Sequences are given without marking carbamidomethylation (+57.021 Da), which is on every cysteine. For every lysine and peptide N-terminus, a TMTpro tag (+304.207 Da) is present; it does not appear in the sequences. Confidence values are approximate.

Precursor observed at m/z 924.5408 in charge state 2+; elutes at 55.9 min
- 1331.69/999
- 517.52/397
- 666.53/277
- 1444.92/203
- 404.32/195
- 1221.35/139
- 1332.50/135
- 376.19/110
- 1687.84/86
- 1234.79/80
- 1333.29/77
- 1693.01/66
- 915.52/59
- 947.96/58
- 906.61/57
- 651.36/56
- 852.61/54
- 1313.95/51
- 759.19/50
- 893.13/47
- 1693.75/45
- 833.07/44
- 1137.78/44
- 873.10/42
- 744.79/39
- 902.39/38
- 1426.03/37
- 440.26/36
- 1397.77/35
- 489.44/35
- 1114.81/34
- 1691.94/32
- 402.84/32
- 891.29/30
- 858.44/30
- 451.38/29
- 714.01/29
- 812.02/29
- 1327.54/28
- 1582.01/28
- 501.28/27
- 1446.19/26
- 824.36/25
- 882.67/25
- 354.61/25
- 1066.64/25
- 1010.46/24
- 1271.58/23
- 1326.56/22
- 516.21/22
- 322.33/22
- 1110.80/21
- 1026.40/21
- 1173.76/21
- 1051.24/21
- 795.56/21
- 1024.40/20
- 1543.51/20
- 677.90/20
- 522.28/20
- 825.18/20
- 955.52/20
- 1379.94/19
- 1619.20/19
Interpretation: VIPPAGQTEEAK
Est. probability: 99%
Mods: only the fixed ones
Molecular formula: C70[13C]14H140N16[15N]4O25
Theoretical neutral mass: 1847.0650 Da
Precursor error: +1.1 ppm
Matched intensity: 61%
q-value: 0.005
Protein match: Hypoxia up-regulated protein 1 (Hyou1, Q9JKR6)
Residues: 941-952
Protein's organism: Mus musculus
Measured neutral mass: 1847.067 Da
Residues whose order the peaks leave open: G6-E9, E10-A11
Assigned peaks: y10 at 1331.69, b2 at 517.52, y10^2+ at 666.53, y11 at 1444.92, b1 at 404.32, y10 isotope at 1332.50, a1 at 376.19, y9 at 1234.79, y3 at 651.36, y10-18 at 1313.95, y8 at 1137.78, b11 at 1397.77, a2 at 489.44, y1 at 451.38, y7 at 1066.64, b11-18 at 1379.94

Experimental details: The sample analysed here came from Mus musculus. Sample conditions: material: liver; mixed channels: liver from 8 mouse strains (129S1/SvImJ, A/J, C57BL/6J, CAST/EiJ, NOD/ShiLtJ, NZO/HlLtJ, PWK/PhJ, WSB/EiJ). Cleaved with trypsin. The instrument was Orbitrap Eclipse, and the fragmentation method was CID. Expect fragment mass errors of up to 0.5 m/z.